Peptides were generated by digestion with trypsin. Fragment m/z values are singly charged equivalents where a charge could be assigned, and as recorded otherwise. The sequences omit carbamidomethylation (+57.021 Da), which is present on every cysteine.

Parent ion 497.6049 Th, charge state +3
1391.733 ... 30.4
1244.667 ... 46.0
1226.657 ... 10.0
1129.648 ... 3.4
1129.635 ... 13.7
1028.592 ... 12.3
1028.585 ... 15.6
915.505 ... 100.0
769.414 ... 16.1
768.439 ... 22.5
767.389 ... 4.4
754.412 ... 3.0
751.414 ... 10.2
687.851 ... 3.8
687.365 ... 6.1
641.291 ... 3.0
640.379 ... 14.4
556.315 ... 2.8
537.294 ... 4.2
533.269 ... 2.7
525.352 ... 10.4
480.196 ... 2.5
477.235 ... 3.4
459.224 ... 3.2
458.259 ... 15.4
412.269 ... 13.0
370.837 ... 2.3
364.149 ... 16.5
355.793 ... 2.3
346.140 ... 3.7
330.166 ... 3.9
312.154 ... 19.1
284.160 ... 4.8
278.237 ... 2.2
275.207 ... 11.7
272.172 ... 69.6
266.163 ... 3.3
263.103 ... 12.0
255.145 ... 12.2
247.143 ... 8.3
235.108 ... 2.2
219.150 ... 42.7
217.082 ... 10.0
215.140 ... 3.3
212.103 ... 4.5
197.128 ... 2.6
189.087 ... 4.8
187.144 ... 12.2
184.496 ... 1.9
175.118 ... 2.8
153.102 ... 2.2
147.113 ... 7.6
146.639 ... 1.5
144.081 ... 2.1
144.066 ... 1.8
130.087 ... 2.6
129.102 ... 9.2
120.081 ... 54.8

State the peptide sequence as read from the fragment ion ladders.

The precursor ion at m/z 497.6049 carries charge 3+, so its neutral mass is 1489.793 Da.

Start at 19.018 (water plus a proton) and follow the y series from the C-terminus:
y1 147.113: +128.095 = K
y2 275.207: +128.094 = K
y3 412.269: +137.062 = H
y4 525.352: +113.083 = L/I
y5 640.379: +115.027 = D
y6 768.439: +128.060 = Q
y7 915.505: +147.066 = F
y8 1028.585: +113.080 = L/I
y9 1129.635: +101.050 = T
y10 1244.667: +115.032 = D
y11 1391.733: +147.066 = F
Remaining mass between the last y ion and MH+: 99.07 = V

Answer: the peptide is VFDTIFQDLHKK, with calculated mass 1489.793 Da. Note that the steps do not separate L from I.

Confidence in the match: confident, 99%
Fragment assignments: imm(F) 120.081, y1-H2O 129.102, y1-NH3 130.087, y1 147.113, int(TI-CO) 187.144, int(DT-CO) 189.087, int(TI-H2O) 197.128, int(TI) 215.140, int(DT) 217.082, a2 219.150, int(FD-CO) 235.108, b2 247.143, int(FD) 263.103, int(HK) 266.163, y2 275.207, int(DTI-H2O) 312.154, int(DTI) 330.166, int(FDT-H2O) 346.140, int(FDT) 364.149, y3 412.269, y7²⁺ 458.259, int(FDTI) 477.235, y4 525.352, y9-H2O²⁺ 556.315, y5 640.379, y11-H2O²⁺ 687.365, y11-NH3²⁺ 687.851, y6-NH3 751.414, y6 768.439, y7 915.505, y8 1028.585, y9 1129.635, y10-H2O 1226.657, y10 1244.667, y11 1391.733